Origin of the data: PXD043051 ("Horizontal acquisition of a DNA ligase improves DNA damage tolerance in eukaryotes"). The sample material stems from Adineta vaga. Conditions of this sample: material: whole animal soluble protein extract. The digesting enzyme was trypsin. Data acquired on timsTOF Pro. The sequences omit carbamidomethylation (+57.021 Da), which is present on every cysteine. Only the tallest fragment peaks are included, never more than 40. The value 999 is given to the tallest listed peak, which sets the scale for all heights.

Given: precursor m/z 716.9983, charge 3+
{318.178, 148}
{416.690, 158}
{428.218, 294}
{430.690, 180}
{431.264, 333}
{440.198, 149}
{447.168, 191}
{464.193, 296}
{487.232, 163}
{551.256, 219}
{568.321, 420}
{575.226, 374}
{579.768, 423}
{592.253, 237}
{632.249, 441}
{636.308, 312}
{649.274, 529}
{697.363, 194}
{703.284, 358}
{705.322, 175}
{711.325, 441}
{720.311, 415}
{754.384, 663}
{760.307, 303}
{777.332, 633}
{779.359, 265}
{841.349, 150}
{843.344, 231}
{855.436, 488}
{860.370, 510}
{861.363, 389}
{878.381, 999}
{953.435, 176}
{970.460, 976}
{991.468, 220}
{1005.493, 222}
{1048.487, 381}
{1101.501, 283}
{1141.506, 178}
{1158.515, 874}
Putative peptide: unidentified
Measured neutral mass: 2147.973 Da